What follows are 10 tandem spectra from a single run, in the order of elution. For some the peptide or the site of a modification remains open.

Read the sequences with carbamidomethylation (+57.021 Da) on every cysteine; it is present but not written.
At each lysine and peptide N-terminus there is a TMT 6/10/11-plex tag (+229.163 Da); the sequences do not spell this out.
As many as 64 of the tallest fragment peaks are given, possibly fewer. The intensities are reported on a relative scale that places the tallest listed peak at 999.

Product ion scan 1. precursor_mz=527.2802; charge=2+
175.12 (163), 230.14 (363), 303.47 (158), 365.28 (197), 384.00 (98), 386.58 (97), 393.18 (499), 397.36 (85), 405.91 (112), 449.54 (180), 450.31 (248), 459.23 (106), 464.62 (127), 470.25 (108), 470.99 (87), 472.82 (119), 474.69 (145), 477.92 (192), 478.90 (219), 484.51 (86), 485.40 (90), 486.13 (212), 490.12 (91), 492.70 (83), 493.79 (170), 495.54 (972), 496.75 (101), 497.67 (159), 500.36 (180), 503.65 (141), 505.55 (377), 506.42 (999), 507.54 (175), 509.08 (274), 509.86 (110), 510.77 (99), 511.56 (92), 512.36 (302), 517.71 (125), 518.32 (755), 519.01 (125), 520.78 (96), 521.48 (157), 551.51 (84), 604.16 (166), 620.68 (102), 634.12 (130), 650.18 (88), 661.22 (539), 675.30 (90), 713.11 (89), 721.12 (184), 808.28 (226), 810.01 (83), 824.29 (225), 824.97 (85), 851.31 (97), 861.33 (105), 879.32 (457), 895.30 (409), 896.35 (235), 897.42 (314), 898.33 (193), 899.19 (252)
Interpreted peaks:
- y1+, 175.12
- y6+, 604.16
- y7+, 661.22
- b1+, 393.18
- b6+, 808.28
- b7+, 879.32
- y5-NH3+, 490.12
- b7-H2O+, 861.33
- precursor-H2O++, 518.32
Proposed sequence: YGPSSSAR (90%)
Protein match: Exo-beta-D-glucosaminidase (PAPYR_3238, A0ABQ8UQ41); Precursor neutral mass: 1052.546 Da

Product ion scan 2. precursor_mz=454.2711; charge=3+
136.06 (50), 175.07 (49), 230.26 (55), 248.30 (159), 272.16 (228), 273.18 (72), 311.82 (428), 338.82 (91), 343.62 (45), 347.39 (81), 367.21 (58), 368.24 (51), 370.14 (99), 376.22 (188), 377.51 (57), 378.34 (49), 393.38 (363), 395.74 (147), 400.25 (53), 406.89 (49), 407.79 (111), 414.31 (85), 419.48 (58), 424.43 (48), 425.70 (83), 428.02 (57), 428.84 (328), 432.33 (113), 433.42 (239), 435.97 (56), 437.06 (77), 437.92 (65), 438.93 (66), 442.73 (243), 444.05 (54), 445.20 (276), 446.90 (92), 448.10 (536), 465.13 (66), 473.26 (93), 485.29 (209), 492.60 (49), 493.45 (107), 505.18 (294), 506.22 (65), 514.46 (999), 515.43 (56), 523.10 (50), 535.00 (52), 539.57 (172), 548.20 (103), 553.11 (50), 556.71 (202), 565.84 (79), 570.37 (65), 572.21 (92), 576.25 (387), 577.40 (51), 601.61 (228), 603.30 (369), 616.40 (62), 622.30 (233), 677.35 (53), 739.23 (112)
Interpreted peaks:
- y1+, 376.22
- y2+, 505.18
- y3+, 576.25
- y4+, 739.23
- y4++, 370.14
- b2+, 414.31
- b3+, 485.29
- b4+, 622.30
- b4++, 311.82
- b5++, 393.38
- b6++, 428.84
- b7++, 493.45
- precursor-H2O+++, 448.10
- immonium Y, 136.06
- y2+ M+1, 506.22
- y3+ M+1, 577.40
Proposed sequence: IAAHYAEK (90%)
Protein match: protein O-GlcNAc transferase (PAPYR_3098, A0ABQ8UMS5); Precursor neutral mass: 1359.791 Da

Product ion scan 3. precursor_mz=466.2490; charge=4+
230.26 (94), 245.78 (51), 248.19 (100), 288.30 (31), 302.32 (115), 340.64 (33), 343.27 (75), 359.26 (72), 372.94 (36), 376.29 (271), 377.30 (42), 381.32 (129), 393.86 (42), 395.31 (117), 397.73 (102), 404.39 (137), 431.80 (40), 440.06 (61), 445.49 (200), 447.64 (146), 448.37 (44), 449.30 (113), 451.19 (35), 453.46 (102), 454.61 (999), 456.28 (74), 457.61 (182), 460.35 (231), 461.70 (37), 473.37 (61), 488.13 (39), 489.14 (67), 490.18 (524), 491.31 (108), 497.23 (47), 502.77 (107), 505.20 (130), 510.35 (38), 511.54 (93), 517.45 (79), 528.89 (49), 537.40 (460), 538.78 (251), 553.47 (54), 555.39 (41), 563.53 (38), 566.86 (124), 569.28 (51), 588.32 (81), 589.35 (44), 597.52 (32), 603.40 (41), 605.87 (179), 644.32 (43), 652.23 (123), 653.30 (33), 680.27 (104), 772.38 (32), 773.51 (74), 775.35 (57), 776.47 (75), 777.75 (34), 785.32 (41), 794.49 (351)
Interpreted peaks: no assignments
Proposed sequence: no reliable match
Precursor neutral mass: 1860.967 Da

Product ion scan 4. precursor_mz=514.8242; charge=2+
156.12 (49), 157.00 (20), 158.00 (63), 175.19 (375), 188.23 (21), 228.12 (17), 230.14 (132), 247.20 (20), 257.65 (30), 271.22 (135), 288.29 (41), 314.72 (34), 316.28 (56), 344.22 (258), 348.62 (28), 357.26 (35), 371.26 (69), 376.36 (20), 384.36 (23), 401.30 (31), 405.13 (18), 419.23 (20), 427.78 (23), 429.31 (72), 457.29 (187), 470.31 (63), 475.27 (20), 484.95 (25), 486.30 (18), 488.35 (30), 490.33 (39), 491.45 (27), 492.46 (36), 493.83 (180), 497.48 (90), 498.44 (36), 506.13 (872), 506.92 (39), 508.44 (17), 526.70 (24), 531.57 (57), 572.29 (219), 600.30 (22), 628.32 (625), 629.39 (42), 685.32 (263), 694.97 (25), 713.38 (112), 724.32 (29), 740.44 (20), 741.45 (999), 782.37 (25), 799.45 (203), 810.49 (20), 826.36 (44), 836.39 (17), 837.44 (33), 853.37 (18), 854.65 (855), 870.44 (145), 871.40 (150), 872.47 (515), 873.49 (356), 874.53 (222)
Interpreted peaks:
- y1+, 175.19
- y2+, 288.29
- y3+, 401.30
- y5+, 572.29
- y6+, 685.32
- b1+, 344.22
- b2+, 457.29
- b4+, 628.32
- b5+, 741.45
- b6+, 854.65
- y1-NH3+, 158.00
- y2-NH3+, 271.22
- y3-NH3+, 384.36
- b3-NH3+, 497.48
- b5-NH3+, 724.32
- b6-NH3+, 837.44
- a1+, 316.28
- a2+, 429.31
- a5+, 713.38
- precursor-H2O++, 506.13
- b4+ M+1, 629.39
Proposed sequence: NLGNILR (80%) / another sequence or form (20%)
Precursor neutral mass: 1027.634 Da

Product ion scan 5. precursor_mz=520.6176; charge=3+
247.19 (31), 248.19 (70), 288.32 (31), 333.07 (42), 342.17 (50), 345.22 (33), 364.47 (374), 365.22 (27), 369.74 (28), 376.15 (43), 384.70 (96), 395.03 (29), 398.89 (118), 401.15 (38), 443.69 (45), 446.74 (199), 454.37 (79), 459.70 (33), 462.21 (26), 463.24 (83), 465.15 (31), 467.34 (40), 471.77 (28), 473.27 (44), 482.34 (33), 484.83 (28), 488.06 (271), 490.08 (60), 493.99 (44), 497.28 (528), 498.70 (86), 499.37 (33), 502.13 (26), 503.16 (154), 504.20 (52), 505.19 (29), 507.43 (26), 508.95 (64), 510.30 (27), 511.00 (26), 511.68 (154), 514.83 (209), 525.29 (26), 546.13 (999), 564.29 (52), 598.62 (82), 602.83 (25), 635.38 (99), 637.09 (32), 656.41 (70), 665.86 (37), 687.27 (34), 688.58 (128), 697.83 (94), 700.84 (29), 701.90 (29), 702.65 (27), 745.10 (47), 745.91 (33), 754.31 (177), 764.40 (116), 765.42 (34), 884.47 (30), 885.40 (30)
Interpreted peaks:
- y2+, 288.32
- y3+, 401.15
- y4+, 564.29
- y5+, 635.38
- y6+, 764.40
- b1+, 345.22
- b2+, 482.34
- b5++, 398.89
- b6++, 463.24
- b7++, 498.70
- y4-H2O+, 546.13
- precursor-H2O+++, 514.83
- y6+ M+1, 765.42
Proposed sequence: DHSNIEAYLLR (90%)
Protein match: DnaJ subfamily C member 7 (PAPYR_2266, A0ABQ8UT24); Precursor neutral mass: 1558.831 Da

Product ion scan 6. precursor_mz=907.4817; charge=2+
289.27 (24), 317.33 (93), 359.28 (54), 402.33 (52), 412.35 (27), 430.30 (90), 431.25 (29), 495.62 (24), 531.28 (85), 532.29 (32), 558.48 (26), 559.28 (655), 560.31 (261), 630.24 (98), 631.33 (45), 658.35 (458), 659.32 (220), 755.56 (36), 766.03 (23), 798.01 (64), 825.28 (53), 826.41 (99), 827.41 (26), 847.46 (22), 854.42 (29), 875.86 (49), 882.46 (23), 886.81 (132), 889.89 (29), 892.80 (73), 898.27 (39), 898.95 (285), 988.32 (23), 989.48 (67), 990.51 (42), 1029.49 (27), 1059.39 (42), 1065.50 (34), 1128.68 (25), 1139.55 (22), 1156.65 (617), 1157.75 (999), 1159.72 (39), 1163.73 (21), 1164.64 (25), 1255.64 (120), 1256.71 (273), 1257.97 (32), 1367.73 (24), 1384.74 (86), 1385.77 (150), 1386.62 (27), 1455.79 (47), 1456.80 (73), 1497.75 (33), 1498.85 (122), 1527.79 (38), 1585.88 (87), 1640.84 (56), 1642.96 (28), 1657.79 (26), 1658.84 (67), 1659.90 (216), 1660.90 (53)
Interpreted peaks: no assignments
Proposed sequence: no reliable match
Precursor neutral mass: 1812.949 Da

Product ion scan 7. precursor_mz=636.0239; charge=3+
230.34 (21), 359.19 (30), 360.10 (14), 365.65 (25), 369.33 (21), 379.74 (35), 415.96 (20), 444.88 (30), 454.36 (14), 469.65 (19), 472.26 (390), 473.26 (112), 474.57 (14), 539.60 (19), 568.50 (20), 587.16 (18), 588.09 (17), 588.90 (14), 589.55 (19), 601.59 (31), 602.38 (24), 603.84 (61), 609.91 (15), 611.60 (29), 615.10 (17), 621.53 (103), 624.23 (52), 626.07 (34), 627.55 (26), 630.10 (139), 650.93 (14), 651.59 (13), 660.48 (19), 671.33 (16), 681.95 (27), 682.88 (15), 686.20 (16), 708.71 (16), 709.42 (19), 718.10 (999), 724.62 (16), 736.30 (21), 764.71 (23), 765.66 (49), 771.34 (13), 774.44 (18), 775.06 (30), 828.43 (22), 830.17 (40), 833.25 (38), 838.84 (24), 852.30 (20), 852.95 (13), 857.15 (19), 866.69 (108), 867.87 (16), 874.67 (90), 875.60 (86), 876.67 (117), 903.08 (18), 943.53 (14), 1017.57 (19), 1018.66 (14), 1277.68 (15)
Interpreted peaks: no assignments
Proposed sequence: unassigned
Precursor neutral mass: 1905.050 Da

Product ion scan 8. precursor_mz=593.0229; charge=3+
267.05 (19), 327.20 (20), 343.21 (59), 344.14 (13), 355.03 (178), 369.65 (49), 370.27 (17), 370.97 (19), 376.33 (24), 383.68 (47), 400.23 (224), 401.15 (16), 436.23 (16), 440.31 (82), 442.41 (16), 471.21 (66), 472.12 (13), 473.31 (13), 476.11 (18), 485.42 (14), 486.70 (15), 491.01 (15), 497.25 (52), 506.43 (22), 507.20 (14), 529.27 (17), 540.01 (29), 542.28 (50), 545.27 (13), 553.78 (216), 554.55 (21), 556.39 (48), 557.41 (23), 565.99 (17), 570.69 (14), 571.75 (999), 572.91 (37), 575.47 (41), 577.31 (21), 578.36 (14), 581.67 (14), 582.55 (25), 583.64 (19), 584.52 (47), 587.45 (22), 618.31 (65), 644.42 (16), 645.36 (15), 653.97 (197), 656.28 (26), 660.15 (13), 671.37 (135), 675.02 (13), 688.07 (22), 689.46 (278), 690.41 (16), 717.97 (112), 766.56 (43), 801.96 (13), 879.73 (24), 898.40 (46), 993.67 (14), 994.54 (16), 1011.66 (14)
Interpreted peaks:
- y7+, 671.37
- y12++, 653.97
- y13++, 689.46
- b2+, 400.23
- b7++, 497.25
- b8++, 553.78
- b2+ M+1, 401.15
Proposed sequence: AVARIPRISGGGTHR (55%) / another sequence or form (45%)
Precursor neutral mass: 1776.047 Da

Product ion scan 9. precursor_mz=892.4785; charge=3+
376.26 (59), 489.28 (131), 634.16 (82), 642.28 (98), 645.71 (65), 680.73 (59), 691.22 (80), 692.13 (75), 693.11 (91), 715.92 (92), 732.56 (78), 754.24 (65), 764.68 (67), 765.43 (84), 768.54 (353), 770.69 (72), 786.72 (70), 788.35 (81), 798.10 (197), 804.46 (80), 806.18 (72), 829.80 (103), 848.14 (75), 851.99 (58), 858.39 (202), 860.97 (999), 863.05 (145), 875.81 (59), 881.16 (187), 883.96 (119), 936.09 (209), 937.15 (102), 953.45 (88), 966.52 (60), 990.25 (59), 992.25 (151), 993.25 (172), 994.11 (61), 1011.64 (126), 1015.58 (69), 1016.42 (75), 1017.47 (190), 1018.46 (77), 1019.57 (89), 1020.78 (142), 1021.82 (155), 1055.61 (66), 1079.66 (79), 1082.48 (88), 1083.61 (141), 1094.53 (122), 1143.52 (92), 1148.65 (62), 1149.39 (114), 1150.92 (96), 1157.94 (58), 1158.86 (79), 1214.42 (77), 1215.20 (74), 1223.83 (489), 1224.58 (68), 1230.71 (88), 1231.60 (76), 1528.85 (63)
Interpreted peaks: no assignments
Proposed sequence: no confident match
Precursor neutral mass: 2674.414 Da

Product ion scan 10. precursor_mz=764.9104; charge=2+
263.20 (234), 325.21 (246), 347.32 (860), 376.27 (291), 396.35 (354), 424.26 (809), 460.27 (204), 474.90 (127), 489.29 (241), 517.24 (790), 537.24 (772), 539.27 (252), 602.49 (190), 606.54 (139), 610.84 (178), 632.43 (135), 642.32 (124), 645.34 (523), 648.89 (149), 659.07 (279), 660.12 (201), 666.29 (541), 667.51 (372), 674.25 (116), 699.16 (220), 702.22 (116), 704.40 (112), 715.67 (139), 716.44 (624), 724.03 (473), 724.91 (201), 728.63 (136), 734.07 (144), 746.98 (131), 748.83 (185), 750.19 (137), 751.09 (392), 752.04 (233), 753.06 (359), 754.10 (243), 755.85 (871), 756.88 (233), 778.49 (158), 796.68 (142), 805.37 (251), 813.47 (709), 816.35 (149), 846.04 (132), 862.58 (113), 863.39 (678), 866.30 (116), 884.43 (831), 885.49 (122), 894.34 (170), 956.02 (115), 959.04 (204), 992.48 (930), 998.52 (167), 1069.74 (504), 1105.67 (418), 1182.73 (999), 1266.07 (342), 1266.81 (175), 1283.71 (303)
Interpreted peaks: no assignments
Proposed sequence: unknown
Precursor neutral mass: 1527.806 Da

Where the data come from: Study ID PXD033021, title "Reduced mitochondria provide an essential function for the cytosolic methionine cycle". Organism: Paratrimastix pyriformis. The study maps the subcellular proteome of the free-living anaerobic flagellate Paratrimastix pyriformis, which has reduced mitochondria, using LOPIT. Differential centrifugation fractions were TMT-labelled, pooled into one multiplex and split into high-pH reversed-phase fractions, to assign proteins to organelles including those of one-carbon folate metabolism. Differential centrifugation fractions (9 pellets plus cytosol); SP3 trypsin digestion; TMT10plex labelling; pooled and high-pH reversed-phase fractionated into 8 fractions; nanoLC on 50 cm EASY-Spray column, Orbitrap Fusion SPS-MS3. Enzyme: trypsin. The spectra come from Orbitrap Fusion, and fragmentation was by CID. MS2 resolution: low (0.5 m/z tolerance).